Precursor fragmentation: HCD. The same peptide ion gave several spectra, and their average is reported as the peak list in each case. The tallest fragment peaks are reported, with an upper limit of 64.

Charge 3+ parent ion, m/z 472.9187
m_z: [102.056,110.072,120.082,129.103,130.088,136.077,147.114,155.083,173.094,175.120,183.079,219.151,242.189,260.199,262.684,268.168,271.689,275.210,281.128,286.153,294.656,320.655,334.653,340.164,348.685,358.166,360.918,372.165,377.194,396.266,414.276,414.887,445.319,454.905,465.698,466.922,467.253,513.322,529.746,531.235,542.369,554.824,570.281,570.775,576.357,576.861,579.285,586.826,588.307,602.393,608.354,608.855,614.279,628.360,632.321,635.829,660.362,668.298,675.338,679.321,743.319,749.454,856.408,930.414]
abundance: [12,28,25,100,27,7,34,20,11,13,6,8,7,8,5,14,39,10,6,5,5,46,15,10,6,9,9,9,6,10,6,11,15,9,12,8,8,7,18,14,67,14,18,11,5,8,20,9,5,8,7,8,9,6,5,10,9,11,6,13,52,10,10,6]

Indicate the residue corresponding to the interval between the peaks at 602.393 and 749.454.
The gap equals 147.061 and corresponds to phenylalanine (F), which has a residue mass of 147.068.

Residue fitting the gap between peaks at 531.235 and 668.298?
A residue mass of 137.059, that of histidine (H), matches the observed gap of 137.063.

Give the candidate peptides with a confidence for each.
ARMDGHFDKVLK
Assignment confidence: secure

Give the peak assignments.
- y_1 +K, 147.11
- y_2 +L, 260.20
- y_5 +DKV, 602.39
- y_6 +F, 749.45
- b_5, 531.24
- b_6 +H, 668.30
- b_6^2, 334.65
- b_8 +FD, 930.41
- b_8^2, 465.70
- b_9^2 +K, 529.75
- b_10^2 +V, 579.29
- b_11^2 +L, 635.83
- y_1-H2O, 129.10
- y_1-NH3, 130.09
- y_2-H2O, 242.19
- b_10-H2O^2, 570.28
- b_10-NH3^2, 570.78
- parent-H2O^3, 466.92
- parent-NH3^3, 467.25
- H immonium, 110.07
- F immonium, 120.08

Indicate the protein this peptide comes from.
DNA-binding transcriptional dual regulator OxyR (oxyR, P0ACQ4), residues 291 to 302.

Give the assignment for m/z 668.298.
Ion b_6 is the peak at m/z 668.298: the first 6 residues (ARMDGH), charge 1+.

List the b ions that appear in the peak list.
b5, b6, b8, b9, b10 and b11.

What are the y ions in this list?
y1, y2, y5 and y6.